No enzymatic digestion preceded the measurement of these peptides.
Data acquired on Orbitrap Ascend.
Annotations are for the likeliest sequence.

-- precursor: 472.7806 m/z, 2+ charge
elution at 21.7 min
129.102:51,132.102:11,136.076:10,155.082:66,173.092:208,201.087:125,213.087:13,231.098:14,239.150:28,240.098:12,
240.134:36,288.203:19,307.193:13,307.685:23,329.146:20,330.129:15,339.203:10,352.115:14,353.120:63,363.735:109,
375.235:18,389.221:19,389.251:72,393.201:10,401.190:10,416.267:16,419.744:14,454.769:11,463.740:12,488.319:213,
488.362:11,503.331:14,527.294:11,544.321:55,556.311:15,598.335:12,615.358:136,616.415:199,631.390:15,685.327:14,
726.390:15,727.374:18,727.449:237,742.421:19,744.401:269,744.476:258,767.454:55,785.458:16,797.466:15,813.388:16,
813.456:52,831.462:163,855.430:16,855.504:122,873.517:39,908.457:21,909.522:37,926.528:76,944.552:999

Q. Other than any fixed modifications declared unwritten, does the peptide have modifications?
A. No.

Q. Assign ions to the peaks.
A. {"y1": 132.102, "y2": 288.203, "y3": 389.251, "y4": 488.319, "y5": 616.415, "y6": 744.476, "y7": 873.517, "b2": 201.087, "b3": 329.146, "b5": 556.311, "b7": 813.456, "y6-NH3": 727.449, "y6-H2O++": 363.735, "y7-H2O": 855.504, "a2": 173.092, "a7": 785.458, "parent": 944.552}

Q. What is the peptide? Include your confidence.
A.
- AEQKVTRL, 99%

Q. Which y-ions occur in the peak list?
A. y1, y2, y3, y4, y5, y6 and y7.